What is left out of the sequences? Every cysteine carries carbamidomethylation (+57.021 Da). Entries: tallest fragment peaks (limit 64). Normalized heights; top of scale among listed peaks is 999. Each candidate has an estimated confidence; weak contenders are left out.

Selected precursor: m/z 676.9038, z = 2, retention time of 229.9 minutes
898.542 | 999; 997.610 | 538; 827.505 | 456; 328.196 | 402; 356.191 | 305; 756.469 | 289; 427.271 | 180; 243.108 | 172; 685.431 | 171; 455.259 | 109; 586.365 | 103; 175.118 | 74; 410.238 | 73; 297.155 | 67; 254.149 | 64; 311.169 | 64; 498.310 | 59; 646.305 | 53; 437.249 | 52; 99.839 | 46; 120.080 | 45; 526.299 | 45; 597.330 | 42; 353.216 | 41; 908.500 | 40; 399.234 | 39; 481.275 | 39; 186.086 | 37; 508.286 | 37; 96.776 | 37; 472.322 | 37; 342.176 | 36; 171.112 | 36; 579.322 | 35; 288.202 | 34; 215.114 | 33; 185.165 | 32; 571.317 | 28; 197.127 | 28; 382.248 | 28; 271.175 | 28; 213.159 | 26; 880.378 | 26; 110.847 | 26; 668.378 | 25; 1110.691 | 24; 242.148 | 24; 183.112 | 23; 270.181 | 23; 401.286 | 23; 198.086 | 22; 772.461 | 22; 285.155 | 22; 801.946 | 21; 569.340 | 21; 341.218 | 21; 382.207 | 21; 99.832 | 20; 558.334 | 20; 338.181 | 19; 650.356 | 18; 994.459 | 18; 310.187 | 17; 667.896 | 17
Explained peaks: y1 +R at 175.118; y2 +L at 288.202; y3 +L at 401.286; y4 +A at 472.322; y5 +N at 586.365; y6 +V at 685.431; y7 +A at 756.469; y8 +A at 827.505; y9 +A at 898.542; y10 +V at 997.610; y11 +L at 1110.691; b3 +GGA at 186.086; b4 +G at 243.108; b5 +L at 356.191; b6 +V at 455.259; b7 +A at 526.299; b8 +A at 597.330; y2-NH3 at 271.175; y5-NH3 at 569.340; b5-H2O at 338.181; b6-H2O at 437.249; b7-H2O at 508.286; b8-H2O at 579.322; b9-H2O at 650.356; a4 at 215.114; a5 at 328.196; precursor-H2O++ at 667.896; int. GL at 171.112; int. LV-CO at 185.165; int. LV at 213.159; int. AGL at 242.148; int. GLV at 270.181; int. AVN at 285.155; int. AGLV at 341.218
First choice: GGAGLVAAAVNALLR
Match confidence: firm
Mods: none | Formula: C59H105N19O17 | Calculated monoisotopic mass: 1351.7936 Da | Precursor error: -0.4 ppm | Bond coverage: 12 of 14 | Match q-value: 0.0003 | Observed mass: 1351.793 Da

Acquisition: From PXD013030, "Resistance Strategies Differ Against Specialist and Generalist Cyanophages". Proteins were digested with trypsin. These are HCD spectra acquired on Q Exactive.